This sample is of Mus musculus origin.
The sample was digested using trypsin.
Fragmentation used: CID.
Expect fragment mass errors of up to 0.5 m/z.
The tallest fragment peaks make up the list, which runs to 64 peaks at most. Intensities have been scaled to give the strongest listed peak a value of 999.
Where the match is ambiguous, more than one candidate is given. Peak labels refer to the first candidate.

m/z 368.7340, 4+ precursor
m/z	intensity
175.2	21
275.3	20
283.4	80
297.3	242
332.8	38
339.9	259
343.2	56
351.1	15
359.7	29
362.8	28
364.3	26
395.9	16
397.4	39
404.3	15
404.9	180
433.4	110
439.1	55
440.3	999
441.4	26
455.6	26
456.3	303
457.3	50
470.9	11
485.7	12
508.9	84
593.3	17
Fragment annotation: 175.2 y1 +R | 404.9 y4²⁺ +EFK[TMT6plex] | 440.3 y5²⁺ +A | 508.9 y6²⁺ +H | 339.9 y6³⁺ | 343.2 b1 +[TMT6plex]-L | 456.3 b2 +L | 297.3 b3²⁺ +H | 332.8 b4²⁺ +A | 397.4 b5²⁺ +E | 433.4 b7³⁺ +FK[TMT6plex] | 364.3 p-H2O⁴⁺ | 457.3 b2 isotope
Candidates, best first:
#1 [TMT6plex]-LLHAEFK[TMT6plex]R, very high
Modified residues: a TMT 6/10/11-plex tag on the N-terminus and a TMT 6/10/11-plex tag on K7 | Monoisotopic mass: 1470.9077 Da | Mass error: -0.5 ppm | Share of listed intensity explained: 87% | From protein: S phase cyclin A-associated protein in the ER (Scaper, F8VQ70) | Organism: Mus musculus | Neutral mass: 1470.907 Da | Order taken from the database: F6-K7